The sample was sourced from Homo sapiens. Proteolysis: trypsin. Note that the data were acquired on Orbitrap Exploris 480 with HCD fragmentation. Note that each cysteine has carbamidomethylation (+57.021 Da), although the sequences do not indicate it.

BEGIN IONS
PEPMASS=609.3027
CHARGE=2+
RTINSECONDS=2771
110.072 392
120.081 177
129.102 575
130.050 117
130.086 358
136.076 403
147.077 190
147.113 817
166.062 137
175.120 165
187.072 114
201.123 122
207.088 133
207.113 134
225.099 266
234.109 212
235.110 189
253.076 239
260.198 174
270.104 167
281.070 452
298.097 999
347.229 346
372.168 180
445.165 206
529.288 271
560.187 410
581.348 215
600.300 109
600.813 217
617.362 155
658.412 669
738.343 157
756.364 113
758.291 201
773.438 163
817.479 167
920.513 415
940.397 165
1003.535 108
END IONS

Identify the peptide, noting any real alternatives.
  CHFDPTISLK | confident, 99%

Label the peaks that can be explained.
147.113: y1 | 260.198: y2 | 347.229: y3 | 658.412: y6 | 773.438: y7 | 920.513: y8 | 529.288: y9^2 | 298.097: b2 | 445.165: b3 | 560.187: b4 | 758.291: b6 | 129.102: y1-H2O | 130.086: y1-NH3 | 940.397: b8-H2O | 270.104: a2 | 600.300: p-H2O^2 | 201.123: int. IS | 110.072: immonium H | 120.081: immonium F

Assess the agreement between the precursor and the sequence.
m/z calculated: 609.3028. Resulting error: -0.2 ppm.

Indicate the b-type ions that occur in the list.
b2, b3, b4 and b6.

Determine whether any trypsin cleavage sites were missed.
Missed cleavages: none.

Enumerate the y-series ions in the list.
y1, y2, y3, y6, y7, y8 and y9.